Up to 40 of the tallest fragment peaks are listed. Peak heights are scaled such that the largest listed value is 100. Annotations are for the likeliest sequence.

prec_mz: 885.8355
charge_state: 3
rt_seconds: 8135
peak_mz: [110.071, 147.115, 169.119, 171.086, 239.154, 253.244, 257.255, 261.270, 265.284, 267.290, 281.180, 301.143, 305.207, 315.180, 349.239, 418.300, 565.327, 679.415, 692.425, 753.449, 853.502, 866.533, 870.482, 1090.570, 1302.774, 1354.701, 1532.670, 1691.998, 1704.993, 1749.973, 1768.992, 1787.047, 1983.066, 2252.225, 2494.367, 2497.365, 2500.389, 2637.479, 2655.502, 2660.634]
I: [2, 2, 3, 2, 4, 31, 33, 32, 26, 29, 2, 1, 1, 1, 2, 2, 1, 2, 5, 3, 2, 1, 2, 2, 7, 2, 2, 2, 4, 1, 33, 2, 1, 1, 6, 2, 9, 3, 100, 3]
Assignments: 753.449 -> b(4), 866.533 -> b(5), 1302.774 -> y(9), 2252.225 -> y(17), 2655.502 -> parent
Proposed peptide: [TMTpro]-VFTTLVLC[Carbamidomethyl]DK[TMTpro]PVVSESPR
P(correct): 90%
PTMs: a TMTpro tag on the N-terminus, carbamidomethylation on C8 and a TMTpro tag on K10; Calculated mass: 2654.4963 Da; Intensity explained: 31%; Bond coverage: 4 of 17; Neutral mass: 2654.485 Da

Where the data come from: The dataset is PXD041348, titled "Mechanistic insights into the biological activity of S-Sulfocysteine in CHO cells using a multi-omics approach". Species of origin: Cricetulus griseus. Sample details: run type: fraction series; strain: CHO-K1 GS; material: cells; extract: tryptic peptides, high pH reversed-phase fraction; fraction: fraction 4. The proteins had been digested by trypsin. What were the spectra measured on? timsTOF Pro.